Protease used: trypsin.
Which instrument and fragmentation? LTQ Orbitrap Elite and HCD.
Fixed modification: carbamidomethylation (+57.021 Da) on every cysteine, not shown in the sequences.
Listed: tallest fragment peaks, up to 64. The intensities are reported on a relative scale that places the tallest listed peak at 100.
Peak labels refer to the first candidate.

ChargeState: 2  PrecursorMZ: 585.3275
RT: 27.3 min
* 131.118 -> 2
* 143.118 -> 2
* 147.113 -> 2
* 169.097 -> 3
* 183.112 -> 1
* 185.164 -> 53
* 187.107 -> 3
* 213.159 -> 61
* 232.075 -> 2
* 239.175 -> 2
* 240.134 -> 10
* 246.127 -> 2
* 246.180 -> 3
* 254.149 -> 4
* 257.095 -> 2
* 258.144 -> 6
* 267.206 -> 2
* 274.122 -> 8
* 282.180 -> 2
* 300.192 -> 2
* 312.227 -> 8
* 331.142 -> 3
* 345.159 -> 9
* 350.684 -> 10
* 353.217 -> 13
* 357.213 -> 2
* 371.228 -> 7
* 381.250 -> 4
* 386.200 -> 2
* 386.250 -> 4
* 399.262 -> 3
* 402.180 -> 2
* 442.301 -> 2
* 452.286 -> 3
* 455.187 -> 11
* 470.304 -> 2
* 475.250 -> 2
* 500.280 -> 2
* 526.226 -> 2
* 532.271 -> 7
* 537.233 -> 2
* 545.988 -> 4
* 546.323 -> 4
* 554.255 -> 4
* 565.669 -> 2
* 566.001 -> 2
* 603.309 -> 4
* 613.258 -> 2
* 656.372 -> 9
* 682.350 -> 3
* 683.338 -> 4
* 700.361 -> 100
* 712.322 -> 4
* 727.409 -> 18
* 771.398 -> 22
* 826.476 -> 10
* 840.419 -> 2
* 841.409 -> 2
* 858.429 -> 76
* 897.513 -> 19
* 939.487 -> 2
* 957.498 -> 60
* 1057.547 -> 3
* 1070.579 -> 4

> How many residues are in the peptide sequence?
12 residues.

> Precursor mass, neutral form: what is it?
M = (m/z − 1.00728) × 2 = 1168.640 Da.

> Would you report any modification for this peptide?
No, there is none to report.

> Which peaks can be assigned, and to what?
y1 147.113; internal-AP 169.097; a2 185.164; internal-VS 187.107; b2 213.159; internal-APA 240.134; y2 246.180; internal-VSA 258.144; internal-LVS-18 282.180; internal-LVS 300.192; b3 312.227; y7(2+) 350.684; internal-LVSA 371.228; b4-18 381.250; y8(2+) 386.200; b4 399.262; b5-18 452.286; internal-PAGND 455.187; y4 475.250; y5 532.271; internal-PAGNDV 554.255; y6 603.309; y7-18 682.350; y7-17 683.338; y7 700.361; y8 771.398; y9-18 840.419; y9-17 841.409; y9 858.429; y10-18 939.487; y10 957.498; y11 1070.579

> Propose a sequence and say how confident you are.
VLVSAPAGNDVK - very strong

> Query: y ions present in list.
y1, y2, y4, y5, y6, y7, y8, y9, y10 and y11.